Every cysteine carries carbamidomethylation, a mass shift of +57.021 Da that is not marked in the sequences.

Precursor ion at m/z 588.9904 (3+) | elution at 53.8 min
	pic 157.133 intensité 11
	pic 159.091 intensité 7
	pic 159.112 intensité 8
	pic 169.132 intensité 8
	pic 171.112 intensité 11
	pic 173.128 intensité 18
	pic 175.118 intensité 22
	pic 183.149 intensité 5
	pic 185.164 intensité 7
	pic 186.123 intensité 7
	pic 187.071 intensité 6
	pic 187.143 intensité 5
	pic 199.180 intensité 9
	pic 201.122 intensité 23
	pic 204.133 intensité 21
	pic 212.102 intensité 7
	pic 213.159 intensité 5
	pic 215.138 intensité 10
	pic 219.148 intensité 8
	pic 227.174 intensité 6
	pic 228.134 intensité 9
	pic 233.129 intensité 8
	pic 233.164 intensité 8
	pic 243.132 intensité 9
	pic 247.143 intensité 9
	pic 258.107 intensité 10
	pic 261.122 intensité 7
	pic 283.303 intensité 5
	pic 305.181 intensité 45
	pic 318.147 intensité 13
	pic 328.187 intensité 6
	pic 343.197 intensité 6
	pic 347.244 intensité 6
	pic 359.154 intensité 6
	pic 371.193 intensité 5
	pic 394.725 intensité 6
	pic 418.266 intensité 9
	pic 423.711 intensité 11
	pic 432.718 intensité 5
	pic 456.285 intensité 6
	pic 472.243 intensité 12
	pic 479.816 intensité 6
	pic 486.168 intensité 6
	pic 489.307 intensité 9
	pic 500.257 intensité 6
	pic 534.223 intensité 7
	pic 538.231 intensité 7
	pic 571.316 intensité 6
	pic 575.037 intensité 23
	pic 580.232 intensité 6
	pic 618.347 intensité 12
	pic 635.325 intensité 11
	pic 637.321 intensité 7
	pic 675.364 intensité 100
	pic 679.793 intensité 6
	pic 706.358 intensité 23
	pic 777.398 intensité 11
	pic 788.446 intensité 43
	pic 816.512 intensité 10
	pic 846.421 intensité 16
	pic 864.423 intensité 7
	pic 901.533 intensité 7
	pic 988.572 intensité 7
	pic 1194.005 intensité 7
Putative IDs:
1. VAM[Oxidation]IGFAASLLGEAITGK, near certain, 99%
Modifications: oxidation on M3
Elemental formula: C79H133N19O24S
Share of listed intensity explained: 58%
Bonds covered: 13 of 17
Peak assignments:
204.13  y2
305.18  y3
418.27  y4
489.31  y5
618.35  y6
675.36  y7
788.45  y8
394.73  y8²⁺
901.53  y9
988.57  y10
171.11  b2
318.15  b3
635.33  b6
706.36  b7
777.40  b8
864.42  b9
186.12  y2-H2O
201.12  y4-NH3²⁺
846.42  b9-H2O
187.07  int(GE)
187.14  int(IT-CO)
199.18  int(LL-CO)
215.14  int(IT)
227.17  int(LL)
258.11  int(GEA)
343.20  int(AASL)
371.19  int(LGEA)

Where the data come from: Organism: Nicotiana benthamiana. Recorded for this sample: material: leaf; treatment: biotin labelling; time: 30 min; extract: streptavidin enrichment of biotinylated proteins. The sample was digested using trypsin. Spectra were acquired by HCD fragmentation; the instrument was Q Exactive.